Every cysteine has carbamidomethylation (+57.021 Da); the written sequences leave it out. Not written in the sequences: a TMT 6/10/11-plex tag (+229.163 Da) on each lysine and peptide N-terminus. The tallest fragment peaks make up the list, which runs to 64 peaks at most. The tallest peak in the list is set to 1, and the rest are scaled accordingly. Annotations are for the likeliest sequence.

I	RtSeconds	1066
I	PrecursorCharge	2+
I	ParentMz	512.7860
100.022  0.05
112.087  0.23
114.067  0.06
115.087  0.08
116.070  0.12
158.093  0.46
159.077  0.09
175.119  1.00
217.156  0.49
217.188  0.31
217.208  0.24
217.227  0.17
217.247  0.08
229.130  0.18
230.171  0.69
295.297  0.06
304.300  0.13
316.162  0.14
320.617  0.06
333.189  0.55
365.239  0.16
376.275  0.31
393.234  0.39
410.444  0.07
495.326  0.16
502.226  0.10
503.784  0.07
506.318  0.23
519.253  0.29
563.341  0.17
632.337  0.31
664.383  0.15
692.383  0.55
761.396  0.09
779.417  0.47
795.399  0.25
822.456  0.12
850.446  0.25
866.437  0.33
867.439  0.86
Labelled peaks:
m/z 175.119: y1 +R
m/z 333.189: y3 +SA
m/z 519.253: y5 +GE
m/z 632.337: y6 +I
m/z 393.234: b1 +Y
m/z 506.318: b2 +I
m/z 563.341: b3 +G
m/z 692.383: b4 +E
m/z 779.417: b5 +S
m/z 850.446: b6 +A
m/z 158.093: y1-NH3
m/z 229.130: y2-NH3
m/z 316.162: y3-NH3
m/z 502.226: y5-NH3
m/z 365.239: a1
m/z 822.456: a6
m/z 503.784: precursor-H2O++
m/z 159.077: internal-SA
m/z 112.087: immonium R-NH3
m/z 230.171: tag ion
Peptide: YIGESAR
Confidence: 99%
Runners-up: none found
Modified residues: only the fixed ones
Theoretical neutral mass: 1023.5552 Da
Backbone bonds with an ion: 6 of 6
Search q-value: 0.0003
Source protein: 26S proteasome regulatory subunit 10B (Psmc6, A6KDZ6)
Position in protein: 221-227
Protein's organism: Rattus norvegicus
Observed mass: 1023.557 Da

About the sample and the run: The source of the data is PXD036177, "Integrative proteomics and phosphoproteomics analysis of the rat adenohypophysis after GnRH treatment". Biological source: Rattus norvegicus. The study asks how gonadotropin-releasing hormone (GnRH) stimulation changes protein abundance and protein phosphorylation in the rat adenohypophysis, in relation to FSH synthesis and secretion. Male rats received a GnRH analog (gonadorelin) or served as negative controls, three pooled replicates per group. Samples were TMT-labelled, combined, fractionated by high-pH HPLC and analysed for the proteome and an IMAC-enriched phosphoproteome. Conditions of this sample: material: adenohypophysis; multiplexed conditions: negative control and GnRH (gonadorelin) treated. Proteins were digested with trypsin. Spectra from Q Exactive HF, fragmentation method HCD.